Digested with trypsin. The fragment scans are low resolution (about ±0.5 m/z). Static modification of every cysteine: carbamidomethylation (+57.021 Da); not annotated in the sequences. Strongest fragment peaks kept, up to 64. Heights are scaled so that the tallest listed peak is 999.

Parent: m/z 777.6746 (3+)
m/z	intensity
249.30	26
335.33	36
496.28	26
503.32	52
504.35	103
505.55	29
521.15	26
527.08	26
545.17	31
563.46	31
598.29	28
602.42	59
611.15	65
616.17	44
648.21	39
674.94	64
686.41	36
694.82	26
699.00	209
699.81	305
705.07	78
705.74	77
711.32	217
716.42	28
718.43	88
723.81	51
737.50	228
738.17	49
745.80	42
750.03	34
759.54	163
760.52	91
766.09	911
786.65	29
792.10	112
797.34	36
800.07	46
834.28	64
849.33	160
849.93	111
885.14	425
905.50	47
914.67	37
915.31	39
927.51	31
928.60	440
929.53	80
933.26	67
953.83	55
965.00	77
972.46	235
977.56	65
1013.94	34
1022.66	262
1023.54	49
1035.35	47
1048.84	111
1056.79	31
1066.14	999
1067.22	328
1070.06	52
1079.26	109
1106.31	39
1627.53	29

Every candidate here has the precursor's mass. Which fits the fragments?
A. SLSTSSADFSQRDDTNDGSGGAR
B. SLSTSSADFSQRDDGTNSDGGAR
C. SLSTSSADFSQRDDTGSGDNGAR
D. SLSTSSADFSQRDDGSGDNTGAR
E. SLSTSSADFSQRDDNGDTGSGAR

A fits best.

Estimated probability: 0.99
Peak labels:
504.35,y6
505.55,y6 iso1
545.17,b6-H2O
563.46,b6
674.94,y13^2
711.32,y21^3
718.43,y14^2
792.10,y15^2
800.07,b15^2
834.28,y9
849.33,y16^2
885.14,y17^2
905.50,b17-H2O^2
914.67,b17^2
928.60,y18^2
977.56,b19-H2O^2
1022.66,y20^2
1066.14,y21^2
1070.06,b22-H2O^2
1079.26,b22^2